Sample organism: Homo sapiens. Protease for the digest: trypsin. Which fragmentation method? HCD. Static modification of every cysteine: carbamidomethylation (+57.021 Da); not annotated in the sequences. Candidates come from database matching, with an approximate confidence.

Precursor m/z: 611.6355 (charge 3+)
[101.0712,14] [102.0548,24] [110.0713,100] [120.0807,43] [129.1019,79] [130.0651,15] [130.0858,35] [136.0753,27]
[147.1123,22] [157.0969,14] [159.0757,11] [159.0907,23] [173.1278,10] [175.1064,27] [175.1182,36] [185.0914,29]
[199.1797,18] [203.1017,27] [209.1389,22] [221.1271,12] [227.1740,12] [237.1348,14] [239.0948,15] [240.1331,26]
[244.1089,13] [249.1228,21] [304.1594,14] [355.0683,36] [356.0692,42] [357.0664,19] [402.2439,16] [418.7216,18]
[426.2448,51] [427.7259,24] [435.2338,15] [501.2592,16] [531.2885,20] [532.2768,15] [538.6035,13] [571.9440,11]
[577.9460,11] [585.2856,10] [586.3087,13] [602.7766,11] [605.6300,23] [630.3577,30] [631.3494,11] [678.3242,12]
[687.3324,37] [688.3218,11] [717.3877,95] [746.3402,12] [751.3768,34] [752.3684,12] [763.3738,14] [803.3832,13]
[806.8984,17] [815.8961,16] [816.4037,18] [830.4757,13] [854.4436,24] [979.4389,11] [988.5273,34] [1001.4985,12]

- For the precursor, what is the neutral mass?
  Take the m/z, subtract 1.00728, multiply what remains by 3, and you get 1831.885 Da.

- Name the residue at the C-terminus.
  The residue is arginine (R).

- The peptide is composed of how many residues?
  15 amino acid residues.

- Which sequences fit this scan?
    TTEKGWEFHSVELNR (99%)

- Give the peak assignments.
  175.1182: y1+ +R, 402.2439: y3+ +LN, 531.2885: y4+ +E, 630.3577: y5+ +V, 717.3877: y6+ +S, 854.4436: y7+ +H, 427.7259: y7++, 501.2592: y8++ +F, 687.3324: y11++ +GWE, 751.3768: y12++ +K, 815.8961: y13++ +E, 577.9460: y14+++ +T, 203.1017: b2+ +TT, 979.4389: b8+, 418.7216: y7-H2O++, 678.3242: y11-H2O++, 806.8984: y13-H2O++, 185.0914: b2-H2O+, 175.1064: a2+, 605.6300: precursor-H2O+++, 244.1089: int. GW, 102.0548: immonium E, 110.0713: immonium H, 120.0807: immonium F, 159.0907: immonium W, 816.4037: y13++ iso1